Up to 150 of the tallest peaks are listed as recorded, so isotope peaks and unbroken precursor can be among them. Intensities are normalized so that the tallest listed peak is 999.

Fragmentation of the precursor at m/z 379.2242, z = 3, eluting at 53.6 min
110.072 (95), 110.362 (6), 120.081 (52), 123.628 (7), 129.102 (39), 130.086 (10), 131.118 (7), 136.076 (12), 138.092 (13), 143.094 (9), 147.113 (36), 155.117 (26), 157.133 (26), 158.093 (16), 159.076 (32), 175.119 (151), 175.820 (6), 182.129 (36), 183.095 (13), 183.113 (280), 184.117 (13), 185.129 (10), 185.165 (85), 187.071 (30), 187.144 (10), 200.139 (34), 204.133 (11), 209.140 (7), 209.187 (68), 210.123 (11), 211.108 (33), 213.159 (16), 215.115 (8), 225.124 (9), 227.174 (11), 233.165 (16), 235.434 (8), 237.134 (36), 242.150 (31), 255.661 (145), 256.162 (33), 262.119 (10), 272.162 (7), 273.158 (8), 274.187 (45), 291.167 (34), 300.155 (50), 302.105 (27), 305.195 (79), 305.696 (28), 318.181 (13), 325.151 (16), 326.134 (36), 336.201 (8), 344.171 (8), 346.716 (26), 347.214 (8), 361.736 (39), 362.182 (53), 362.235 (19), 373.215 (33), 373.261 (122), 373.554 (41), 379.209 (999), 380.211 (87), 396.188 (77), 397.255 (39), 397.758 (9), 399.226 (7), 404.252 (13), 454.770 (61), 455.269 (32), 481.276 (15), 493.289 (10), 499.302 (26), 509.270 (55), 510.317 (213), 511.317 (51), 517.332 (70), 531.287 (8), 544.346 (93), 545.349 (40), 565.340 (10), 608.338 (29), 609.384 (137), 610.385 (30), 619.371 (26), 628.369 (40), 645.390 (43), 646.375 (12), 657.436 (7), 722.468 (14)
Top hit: QVDAIVHVVR
How sure: 0.99
Other possibilities: none
Modifications: none; Chemical formula: C50H86N16O14; Explained intensity: 45%; Cleavages seen: 8 of 9; Neutral mass: 1134.651 Da; Order taken from the database: Q1-V2
Fragment assignments: 175.119 -> y1; 274.187 -> y2; 373.261 -> y3; 510.317 -> y4; 255.661 -> y4++; 609.384 -> y5; 305.195 -> y5++; 722.468 -> y6; 361.736 -> y6++; 397.255 -> y7++; 454.770 -> y8++; 481.276 -> b9++; 158.093 -> y1-NH3; 493.289 -> y4-NH3; 210.123 -> b2-H2O; 211.108 -> b2-NH3; 325.151 -> b3-H2O; 326.134 -> b3-NH3; 396.188 -> b4-H2O; 509.270 -> b5-H2O; 608.338 -> b6-H2O; 200.139 -> a2; 373.554 -> parent-NH3+++; 157.133 -> internal-AI-CO; 159.076 -> internal-DA-CO; 185.129 -> internal-AI; 185.165 -> internal-IV-CO; 187.071 -> internal-DA; 209.140 -> internal-VH-CO; 213.159 -> internal-IV; 237.134 -> internal-VH; 300.155 -> internal-DAI; 336.201 -> internal-VHV; 399.226 -> internal-VDAI; 110.072 -> immonium H; 256.162 -> y4++ iso1; 305.696 -> y5++ iso1; 362.235 -> y6++ iso1; 397.758 -> y7++ iso1; 455.269 -> y8++ iso1; 511.317 -> y4 iso1; 610.385 -> y5 iso1

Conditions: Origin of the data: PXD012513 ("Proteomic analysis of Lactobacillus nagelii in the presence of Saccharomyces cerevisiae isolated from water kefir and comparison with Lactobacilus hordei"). The protease used was trypsin. Setup: Q Exactive HF, HCD.